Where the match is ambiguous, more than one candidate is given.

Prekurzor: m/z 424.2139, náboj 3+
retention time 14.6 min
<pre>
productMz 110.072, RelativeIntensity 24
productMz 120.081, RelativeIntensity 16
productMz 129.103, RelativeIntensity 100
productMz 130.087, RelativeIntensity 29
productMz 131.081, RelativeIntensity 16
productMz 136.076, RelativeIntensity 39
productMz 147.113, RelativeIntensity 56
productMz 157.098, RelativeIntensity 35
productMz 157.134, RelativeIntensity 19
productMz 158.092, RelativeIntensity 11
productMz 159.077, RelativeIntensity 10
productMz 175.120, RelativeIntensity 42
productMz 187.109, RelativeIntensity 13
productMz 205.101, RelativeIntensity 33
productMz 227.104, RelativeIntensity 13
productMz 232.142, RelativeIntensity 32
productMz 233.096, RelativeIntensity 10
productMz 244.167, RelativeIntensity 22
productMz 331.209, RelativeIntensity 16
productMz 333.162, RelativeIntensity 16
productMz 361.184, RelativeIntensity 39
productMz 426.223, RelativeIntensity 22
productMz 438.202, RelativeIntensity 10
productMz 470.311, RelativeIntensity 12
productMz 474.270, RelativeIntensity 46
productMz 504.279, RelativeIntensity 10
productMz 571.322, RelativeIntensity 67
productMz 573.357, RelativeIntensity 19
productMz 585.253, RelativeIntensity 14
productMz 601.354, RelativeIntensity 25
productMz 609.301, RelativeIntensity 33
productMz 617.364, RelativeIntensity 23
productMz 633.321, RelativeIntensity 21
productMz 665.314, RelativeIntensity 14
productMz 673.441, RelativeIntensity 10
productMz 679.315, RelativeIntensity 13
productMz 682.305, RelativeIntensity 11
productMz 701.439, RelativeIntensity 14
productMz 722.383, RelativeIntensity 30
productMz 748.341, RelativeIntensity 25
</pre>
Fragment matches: [(175.120, "y1"), (232.142, "y2"), (361.184, "y3"), (474.270, "y4"), (571.322, "y5"), (158.092, "y1-NH3"), (585.253, "b5-H2O"), (682.305, "b6-H2O")]
Proposed peptide: EDKTEPPLEGR (confidence 0.99)
Molecular formula: C53H87N15O21
Calculated mass: 1269.6201 Da
Precursor mass error: -0.2 ppm
Intensity explained: 26%
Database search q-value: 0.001
Precursor neutral mass: 1269.620 Da

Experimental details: Protease: trypsin. Fragment ions were generated by HCD.